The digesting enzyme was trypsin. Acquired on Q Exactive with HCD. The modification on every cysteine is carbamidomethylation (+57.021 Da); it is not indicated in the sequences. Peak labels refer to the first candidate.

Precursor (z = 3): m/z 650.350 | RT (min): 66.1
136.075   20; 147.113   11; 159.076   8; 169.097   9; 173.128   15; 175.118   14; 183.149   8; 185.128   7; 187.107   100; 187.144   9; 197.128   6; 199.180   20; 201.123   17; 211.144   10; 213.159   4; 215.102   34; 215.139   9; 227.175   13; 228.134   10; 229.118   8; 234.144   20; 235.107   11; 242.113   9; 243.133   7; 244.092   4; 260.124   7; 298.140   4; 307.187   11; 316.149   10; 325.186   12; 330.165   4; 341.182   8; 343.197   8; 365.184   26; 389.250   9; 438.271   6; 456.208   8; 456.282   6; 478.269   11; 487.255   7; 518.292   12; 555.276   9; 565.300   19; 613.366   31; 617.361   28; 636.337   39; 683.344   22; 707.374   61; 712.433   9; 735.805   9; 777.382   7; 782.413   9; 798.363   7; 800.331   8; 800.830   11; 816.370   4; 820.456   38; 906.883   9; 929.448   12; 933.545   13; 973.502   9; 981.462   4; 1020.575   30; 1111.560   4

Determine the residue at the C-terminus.
The residue is lysine (K).

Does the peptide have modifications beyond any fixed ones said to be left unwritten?
Nope.

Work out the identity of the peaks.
[(147.113, "y1+ +K"), (234.144, "y2+ +S"), (365.184, "y3+ +M"), (478.269, "y4+ +I"), (565.300, "y5+ +S"), (636.337, "y6+ +A"), (707.374, "y7+ +A"), (820.456, "y8+ +I"), (933.545, "y9+ +L"), (1020.575, "y10+ +S"), (215.102, "b2+ +DV"), (316.149, "b3+ +T"), (816.370, "b8+"), (929.448, "b9+ +I"), (298.140, "b3-H2O+"), (456.208, "b5-H2O+"), (555.276, "b6-H2O+"), (798.363, "b8-H2O+"), (1111.560, "b11-H2O+"), (187.107, "a2+"), (159.076, "int(TG)"), (173.128, "int(VT-CO)"), (185.128, "int(IA)"), (199.180, "int(LI-CO)"), (201.123, "int(VT)"), (227.175, "int(LI)"), (228.134, "int(NI)"), (229.118, "int(VE)"), (242.113, "int(TGT-H2O)"), (244.092, "int(EN)"), (260.124, "int(TGT)"), (330.165, "int(TVE)"), (343.197, "int(IAAS)")]

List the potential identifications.
DVTGTVENISLIAASIMSK, 99%

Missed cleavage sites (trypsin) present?
None present.

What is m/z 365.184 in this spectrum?
Identity of m/z 365.184: y3+ - the last 3 residues (MSK), charge 1+.

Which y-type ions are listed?
y1, y2, y3, y4, y5, y6, y7, y8, y9 and y10.

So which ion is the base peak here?
The signal at m/z 187.107 is annotated a2+: the first 2 residues (DV), charge 1+, minus CO.